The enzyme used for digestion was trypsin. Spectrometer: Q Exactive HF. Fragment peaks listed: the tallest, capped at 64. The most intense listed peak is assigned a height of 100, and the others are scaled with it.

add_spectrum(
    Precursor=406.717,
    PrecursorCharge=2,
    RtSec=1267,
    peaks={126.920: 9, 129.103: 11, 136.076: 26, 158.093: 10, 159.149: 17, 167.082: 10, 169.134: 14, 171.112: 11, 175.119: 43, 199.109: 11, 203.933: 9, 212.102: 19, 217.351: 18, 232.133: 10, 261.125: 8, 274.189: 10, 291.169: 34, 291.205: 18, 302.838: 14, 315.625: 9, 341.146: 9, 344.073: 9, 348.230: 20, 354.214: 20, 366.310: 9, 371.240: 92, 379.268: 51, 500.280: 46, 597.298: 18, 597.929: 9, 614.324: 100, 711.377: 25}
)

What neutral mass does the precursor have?
Neutral mass = 2 × (m/z − 1.00728) = 811.419 Da.

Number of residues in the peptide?
Peptide length = 7 residues.

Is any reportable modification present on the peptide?
The answer is no.

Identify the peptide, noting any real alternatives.
TPNEPVR
Reliability: near certain, 99%
Alternatives: none in contention

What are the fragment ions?
| m/z | ion |
|---|---|
| 158.09 | y1-NH3 |
| 171.11 | a2 |
| 175.12 | y1 |
| 199.11 | b2 |
| 212.10 | internal-PN |
| 274.19 | y2 |
| 341.15 | internal-PNE |
| 354.21 | y3-NH3 |
| 371.24 | y3 |
| 500.28 | y4 |
| 597.30 | y5-NH3 |
| 614.32 | y5 |
| 711.38 | y6 |

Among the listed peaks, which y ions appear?
y1, y2, y3, y4, y5 and y6.

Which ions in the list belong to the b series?
b2.